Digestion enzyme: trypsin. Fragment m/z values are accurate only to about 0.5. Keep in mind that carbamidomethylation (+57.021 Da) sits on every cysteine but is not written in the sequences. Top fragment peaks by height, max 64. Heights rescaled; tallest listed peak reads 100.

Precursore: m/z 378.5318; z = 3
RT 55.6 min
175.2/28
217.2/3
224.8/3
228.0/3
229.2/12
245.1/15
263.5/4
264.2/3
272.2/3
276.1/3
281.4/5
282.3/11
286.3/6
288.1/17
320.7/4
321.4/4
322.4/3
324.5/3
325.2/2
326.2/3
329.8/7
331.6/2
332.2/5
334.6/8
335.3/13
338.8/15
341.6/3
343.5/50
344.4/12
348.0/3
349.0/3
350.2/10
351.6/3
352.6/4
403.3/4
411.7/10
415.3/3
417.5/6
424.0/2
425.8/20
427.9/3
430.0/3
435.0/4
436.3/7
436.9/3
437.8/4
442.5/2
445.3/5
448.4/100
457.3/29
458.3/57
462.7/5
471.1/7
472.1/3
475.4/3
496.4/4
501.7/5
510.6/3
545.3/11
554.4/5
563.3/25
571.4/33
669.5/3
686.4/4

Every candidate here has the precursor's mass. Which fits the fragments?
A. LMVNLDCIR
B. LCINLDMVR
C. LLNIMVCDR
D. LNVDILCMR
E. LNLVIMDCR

A. Compare the matched b and y ions: 14 for A, 3 for B, 3 for C, 4 for D and 6 for E.

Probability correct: 0.99
Ions assigned:
mz,ion
448.4,y3
458.3,b4
343.5,b6++
571.4,b5
175.2,y1
563.3,y4
288.1,y2
338.8,y5++
245.1,b2
282.3,y4++
545.3,y4-H2O
686.4,b6
217.2,a2